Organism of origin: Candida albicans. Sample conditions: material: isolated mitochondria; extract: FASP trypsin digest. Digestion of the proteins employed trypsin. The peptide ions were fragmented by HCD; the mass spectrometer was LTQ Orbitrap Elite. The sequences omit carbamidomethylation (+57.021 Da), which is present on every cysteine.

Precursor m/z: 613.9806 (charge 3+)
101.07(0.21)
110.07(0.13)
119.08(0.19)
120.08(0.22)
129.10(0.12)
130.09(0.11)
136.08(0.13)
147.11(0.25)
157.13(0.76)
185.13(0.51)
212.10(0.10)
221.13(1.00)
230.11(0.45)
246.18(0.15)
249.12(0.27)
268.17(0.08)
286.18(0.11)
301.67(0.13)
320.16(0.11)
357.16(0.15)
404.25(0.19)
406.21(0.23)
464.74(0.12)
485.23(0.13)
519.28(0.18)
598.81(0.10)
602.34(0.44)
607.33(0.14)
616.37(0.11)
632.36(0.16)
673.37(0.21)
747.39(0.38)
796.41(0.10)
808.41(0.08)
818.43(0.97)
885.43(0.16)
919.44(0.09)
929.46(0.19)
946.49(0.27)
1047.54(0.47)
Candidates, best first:
#1 TFALSHGGGGPGQAPVCVK, 0.90
Mods: only the fixed ones
Theoretical neutral mass: 1838.9098 Da
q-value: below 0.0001
Protein: Glycine cleavage system P protein (GCV2, A0A1D8PE97)
Position in protein: 738-756
Precursor neutral mass: 1838.920 Da
Residues the ladder does not order: T1-F2, L4-G10, P11-Q13, P15-V16
Fragment ions:
immonium Q: 101.07
immonium H: 110.07
immonium F: 120.08
y1-H2O: 129.10
y1-NH3: 130.09
y1: 147.11
int. GGP: 212.10
a2: 221.13
y2: 246.18
b2: 249.12
int. APV: 268.17
y5++: 301.67
b3: 320.16
int. PVC: 357.16
y3: 406.21
y5: 602.34
y6: 673.37
y17++: 796.41
b10: 885.43